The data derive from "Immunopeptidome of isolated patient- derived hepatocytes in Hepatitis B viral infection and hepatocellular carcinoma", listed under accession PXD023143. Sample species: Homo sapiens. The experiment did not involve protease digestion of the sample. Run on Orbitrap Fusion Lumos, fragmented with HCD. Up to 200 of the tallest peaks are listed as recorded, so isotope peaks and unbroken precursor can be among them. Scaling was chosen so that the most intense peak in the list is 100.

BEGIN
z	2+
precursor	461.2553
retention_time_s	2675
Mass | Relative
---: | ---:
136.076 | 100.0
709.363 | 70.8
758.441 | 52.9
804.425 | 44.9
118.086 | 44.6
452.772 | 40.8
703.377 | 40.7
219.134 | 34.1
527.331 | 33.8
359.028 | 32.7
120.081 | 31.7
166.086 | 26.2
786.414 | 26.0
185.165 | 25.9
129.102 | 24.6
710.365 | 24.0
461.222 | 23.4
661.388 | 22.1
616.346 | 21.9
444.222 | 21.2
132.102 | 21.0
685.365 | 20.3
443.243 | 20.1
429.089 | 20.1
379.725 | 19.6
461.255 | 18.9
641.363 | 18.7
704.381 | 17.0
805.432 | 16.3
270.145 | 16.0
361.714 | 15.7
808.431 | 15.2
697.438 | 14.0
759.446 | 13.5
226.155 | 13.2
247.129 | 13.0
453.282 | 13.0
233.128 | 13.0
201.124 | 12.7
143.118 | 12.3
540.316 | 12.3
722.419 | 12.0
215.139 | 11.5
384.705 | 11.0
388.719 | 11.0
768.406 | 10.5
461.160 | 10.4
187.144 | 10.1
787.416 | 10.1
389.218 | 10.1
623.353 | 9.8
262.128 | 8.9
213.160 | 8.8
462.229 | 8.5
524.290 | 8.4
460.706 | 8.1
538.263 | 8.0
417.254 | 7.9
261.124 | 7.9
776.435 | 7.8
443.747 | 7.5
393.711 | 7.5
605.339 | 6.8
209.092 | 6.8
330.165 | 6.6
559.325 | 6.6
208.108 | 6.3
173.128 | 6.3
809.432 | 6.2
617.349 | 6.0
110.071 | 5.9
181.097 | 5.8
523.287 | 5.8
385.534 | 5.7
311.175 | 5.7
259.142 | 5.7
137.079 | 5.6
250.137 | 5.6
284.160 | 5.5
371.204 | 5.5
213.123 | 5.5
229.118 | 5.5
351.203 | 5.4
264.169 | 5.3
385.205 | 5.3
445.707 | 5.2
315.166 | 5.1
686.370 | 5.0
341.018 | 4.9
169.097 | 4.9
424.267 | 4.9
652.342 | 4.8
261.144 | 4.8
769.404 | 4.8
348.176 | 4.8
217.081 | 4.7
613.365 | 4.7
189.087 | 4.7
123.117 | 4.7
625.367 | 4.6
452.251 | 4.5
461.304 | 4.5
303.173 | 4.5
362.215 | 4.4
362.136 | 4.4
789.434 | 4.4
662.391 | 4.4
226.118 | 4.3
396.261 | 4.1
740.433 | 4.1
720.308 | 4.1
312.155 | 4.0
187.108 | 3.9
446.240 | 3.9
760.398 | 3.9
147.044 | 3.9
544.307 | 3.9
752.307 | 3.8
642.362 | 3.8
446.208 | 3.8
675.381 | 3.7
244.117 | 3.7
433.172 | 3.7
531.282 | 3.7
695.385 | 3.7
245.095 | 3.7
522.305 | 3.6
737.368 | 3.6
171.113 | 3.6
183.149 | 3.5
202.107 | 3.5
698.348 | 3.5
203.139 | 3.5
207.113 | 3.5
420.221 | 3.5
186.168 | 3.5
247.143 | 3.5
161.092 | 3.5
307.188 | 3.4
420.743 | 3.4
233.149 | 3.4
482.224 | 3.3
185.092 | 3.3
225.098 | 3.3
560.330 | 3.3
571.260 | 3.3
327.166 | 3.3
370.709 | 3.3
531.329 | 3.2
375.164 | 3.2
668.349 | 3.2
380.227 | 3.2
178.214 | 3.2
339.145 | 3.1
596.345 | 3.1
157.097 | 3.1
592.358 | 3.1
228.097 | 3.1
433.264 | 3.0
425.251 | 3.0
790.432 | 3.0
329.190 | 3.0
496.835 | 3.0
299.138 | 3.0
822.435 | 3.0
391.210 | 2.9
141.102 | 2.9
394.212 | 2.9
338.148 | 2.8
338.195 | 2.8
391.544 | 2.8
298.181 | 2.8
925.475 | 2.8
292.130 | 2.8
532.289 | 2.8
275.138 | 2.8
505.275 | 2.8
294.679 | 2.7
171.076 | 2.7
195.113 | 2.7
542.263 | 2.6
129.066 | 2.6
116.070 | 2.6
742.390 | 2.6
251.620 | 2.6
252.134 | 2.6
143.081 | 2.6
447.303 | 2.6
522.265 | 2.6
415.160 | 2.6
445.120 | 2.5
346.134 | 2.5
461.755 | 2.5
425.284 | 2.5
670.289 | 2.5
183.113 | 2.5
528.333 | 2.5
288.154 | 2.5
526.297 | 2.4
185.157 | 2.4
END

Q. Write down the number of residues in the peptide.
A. Length: 9 residues.

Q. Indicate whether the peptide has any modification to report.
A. None to report.

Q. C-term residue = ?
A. The residue is valine (V).

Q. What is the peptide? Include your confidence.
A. YPKGLGSTV
How sure: 99%

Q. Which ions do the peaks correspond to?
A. 136.08 imm. Y, 758.44 y8, 804.43 b8, 118.09 y1, 703.38 b7, 219.13 y2, 786.41 b8-H2O, 661.39 y7, 616.35 b6, 685.37 b7-H2O, 379.73 y8++, 461.26 prec++, 704.38 b7 13C, 805.43 b8 13C, 759.45 y8 13C, 453.28 internal PKGLG, 233.13 a2, 201.12 y2-H2O, 540.32 internal PKGLGS, 787.42 b8-H2O 13C, 261.12 b2, 776.44 a8, 393.71 b8-H2O++, 559.33 b5, 617.35 b6 13C, 137.08 imm. Y 13C, 371.20 b3-H2O, 315.17 internal GLGS, 686.37 b7-H2O 13C, 452.25 prec-H2O++, 662.39 y7 13C, 396.26 internal PKGL, 740.43 y8-H2O, 446.24 b4, 675.38 a7, 560.33 b5 13C, 531.33 a5, 380.23 y8++ 13C, 394.21 b8-H2O++ 13C, 461.76 prec++ 13C, 288.15 y3-H2O